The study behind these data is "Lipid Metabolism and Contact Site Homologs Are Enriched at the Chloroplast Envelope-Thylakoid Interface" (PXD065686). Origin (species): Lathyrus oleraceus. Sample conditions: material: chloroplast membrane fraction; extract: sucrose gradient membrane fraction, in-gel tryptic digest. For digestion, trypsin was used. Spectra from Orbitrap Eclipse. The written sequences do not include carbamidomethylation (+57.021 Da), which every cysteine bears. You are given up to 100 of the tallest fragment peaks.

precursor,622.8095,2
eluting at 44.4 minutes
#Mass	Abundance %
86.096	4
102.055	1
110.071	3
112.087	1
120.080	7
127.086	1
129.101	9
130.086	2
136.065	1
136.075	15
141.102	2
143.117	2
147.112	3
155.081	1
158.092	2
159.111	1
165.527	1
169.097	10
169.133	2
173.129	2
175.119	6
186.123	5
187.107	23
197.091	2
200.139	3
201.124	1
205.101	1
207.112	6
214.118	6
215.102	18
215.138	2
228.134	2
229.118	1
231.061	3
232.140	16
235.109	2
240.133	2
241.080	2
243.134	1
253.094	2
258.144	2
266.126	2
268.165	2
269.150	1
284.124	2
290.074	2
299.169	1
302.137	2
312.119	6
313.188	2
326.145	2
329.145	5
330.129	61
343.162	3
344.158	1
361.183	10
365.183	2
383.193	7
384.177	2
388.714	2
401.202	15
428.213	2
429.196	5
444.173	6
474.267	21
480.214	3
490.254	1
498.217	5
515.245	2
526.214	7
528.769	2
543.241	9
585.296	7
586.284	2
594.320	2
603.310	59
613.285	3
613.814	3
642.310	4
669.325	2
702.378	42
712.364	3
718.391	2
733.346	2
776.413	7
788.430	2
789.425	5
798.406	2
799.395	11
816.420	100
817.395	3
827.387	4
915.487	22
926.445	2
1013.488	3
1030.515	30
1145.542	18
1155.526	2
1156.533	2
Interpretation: VDDVNVELEGR [0.99]
Elemental formula: C51H85N15O21
Monoisotopic mass: 1243.6044 Da
Matched intensity: 77%
From protein: SufE-like protein 1 (KIW84_061328, A0A9D4W3X6)
Organism: Pisum sativum
Observed mass: 1243.604 Da
Ions assigned: y1 = 175.119, y2 = 232.140, y3 = 361.183, y4 = 474.267, y5 = 603.310, y6 = 702.378, y7 = 816.420, y8 = 915.487, y9 = 1030.515, y10 = 1145.542, b2 = 215.102, b3 = 330.129, b4 = 429.196, b5 = 543.241, b6 = 642.310, y1-NH3 = 158.092, y3-NH3 = 344.158, y5-H2O = 585.296, y5-NH3 = 586.284, y7-H2O = 798.406, y7-NH3 = 799.395, b2-H2O = 197.091, b3-H2O = 312.119, b5-NH3 = 526.214, a2 = 187.107, a3 = 302.137, a4 = 401.202, a5 = 515.245, VN-CO internal = 186.123, VE-CO internal = 201.124, VN internal = 214.118, EL-CO internal = 215.138, VE internal = 229.118, DD internal = 231.061, EL internal = 243.134, VNV internal = 313.188, DVN internal = 329.145, NVE internal = 343.162, DVNV internal = 428.213, DDVN internal = 444.173, imm L/I = 86.096, imm E = 102.055, imm R-NH3 = 112.087